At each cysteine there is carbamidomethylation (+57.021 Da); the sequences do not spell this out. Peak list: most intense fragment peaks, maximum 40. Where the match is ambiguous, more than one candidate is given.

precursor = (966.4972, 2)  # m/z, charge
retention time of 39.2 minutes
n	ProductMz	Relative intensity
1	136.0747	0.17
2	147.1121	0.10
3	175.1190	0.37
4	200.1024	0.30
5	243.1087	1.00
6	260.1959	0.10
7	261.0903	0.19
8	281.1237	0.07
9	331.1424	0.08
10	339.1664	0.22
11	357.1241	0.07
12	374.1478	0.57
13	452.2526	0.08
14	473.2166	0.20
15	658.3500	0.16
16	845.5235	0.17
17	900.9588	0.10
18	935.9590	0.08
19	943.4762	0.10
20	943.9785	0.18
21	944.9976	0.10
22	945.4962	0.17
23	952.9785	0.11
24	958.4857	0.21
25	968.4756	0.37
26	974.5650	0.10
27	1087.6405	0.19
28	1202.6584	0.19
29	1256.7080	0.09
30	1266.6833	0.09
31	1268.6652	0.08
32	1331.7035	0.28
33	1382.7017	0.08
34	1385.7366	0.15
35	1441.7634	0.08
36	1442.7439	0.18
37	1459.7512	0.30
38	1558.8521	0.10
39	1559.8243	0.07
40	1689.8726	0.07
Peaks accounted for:
147.1121  y1+ +K
260.1959  y2+ +L
845.5235  y7+
974.5650  y8+ +E
1087.6405  y9+ +L
1202.6584  y10+ +D
1331.7035  y11+ +E
1459.7512  y12+ +Q
1558.8521  y13+ +V
1689.8726  y14+ +M
243.1087  b2+ +(+43.01)-AQ
374.1478  b3+ +M
473.2166  b4+ +V
1441.7634  y12-H2O+
1442.7439  y12-NH3+
900.9588  y15-NH3++
357.1241  b3-NH3+
Assignment: (+43.01)-AQMVQEDLEKTRAELK
Chance of being right: 99%
Modified residues: carbamylation on the N-terminus
Monoisotopic mass: 1930.9782 Da
Bond coverage: 10 of 15
Protein: Moesin (MSN, P26038)
Taxon: Homo sapiens

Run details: Source organism: Homo sapiens. Recorded for this sample: material: lung tissue; clinical group: lung squamous cell carcinoma tumor; method: label-free LC-MS/MS, Q Exactive, basic reversed-phase fractionation; fraction: bRPLC fraction 08. Proteolysis: trypsin. Fragmentation method: HCD.